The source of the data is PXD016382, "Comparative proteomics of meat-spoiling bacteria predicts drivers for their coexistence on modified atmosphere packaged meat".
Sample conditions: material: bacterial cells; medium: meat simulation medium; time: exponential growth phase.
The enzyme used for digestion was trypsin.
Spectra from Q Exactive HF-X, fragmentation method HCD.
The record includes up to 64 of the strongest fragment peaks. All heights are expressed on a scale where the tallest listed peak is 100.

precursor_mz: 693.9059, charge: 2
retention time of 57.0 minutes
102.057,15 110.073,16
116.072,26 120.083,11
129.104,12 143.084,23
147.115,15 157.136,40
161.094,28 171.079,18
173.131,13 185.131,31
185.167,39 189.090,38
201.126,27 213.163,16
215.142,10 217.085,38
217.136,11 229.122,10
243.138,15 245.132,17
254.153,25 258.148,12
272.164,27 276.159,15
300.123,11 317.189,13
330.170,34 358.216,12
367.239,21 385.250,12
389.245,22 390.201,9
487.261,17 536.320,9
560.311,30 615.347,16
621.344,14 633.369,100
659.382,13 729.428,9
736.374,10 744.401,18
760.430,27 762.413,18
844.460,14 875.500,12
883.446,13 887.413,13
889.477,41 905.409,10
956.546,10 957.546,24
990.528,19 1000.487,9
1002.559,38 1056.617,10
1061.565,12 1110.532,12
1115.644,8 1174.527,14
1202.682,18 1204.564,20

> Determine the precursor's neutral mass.
The neutral mass is 1385.797 Da, from (m/z − 1.00728) × 2.

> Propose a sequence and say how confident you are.
  ALSLLETVGLQDK (99%)

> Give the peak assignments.
889.477 y8, 157.136 a2, 1002.559 y9, 330.170 internal ETV, 185.131 b2, 560.311 y5, 760.430 y7, 272.164 b3, 254.153 b3-H2O, 367.239 b4-H2O, 1202.682 y11, 147.115 y1, 102.057 imm. E, 659.382 y6, 258.148 internal TVG, 385.250 b4, 129.104 y1-H2O, 390.201 y3, 1115.644 y10
Looks chimeric with: STEYLHSSLADLEPFLEK [z=3] - 189.090 b2, 276.159 y2, 389.245 y3, 633.369 y5, 762.413 y6, 875.500 y7, 905.409 b8, 990.528 y8, 1061.565 y9, 1204.564 b11